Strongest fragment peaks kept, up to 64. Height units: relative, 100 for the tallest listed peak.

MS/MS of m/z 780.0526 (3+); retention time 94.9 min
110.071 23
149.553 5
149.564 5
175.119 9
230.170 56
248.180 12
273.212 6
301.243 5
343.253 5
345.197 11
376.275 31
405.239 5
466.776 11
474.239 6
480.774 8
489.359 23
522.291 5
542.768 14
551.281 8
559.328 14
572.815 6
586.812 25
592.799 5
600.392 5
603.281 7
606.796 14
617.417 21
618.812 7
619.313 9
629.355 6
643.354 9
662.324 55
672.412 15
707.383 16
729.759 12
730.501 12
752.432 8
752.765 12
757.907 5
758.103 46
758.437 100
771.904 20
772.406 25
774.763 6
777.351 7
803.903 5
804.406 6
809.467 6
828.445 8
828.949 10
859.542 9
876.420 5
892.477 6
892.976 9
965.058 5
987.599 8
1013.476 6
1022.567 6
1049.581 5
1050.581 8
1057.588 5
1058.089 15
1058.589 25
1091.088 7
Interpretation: [+229.1629]-LSELHC[+57.0215]DQLHVDPENFR
Confidence in the match: very high
PTMs: a TMT 6/10/11-plex tag on the N-terminus and carbamidomethylation on C6 | Elemental formula: C98[13C]4H157N28[15N]O32S | Theoretical neutral mass: 2337.1375 Da | Intensity explained: 29% | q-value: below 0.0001 | Measured neutral mass: 2337.136 Da
Annotation: y1 = 175.119, y5 = 662.324, y6 = 777.351, y7 = 876.420, y8 = 1013.476, b1 = 343.253, b3 = 559.328, b4 = 672.412, b5 = 809.467, b5^2 = 405.239, b7^2 = 542.768, b8^2 = 606.796, y10-H2O^2 = 618.812, imm H = 110.071, cleaved tag = 230.170, y10-H2O^2 iso1 = 619.313
Looks chimeric with: [+229.1629]-DEEK[+229.1629]M[+15.9949]ELQEIQLK[+229.1629], charge 3, m/z 779.44; its peaks: y1 = 376.275, b2 = 474.239, y2 = 489.359, b3 = 603.281, y3 = 617.417, y4 = 730.501, y5 = 859.542, y6 = 987.599

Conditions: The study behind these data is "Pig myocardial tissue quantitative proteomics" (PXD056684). In terms of species, the sample is from Sus scrofa domesticus. Experimental condition: strain: Large White; material: myocardial tissue. The proteins underwent trypsin digestion. Precursors were fragmented using HCD; instrument: Orbitrap Fusion.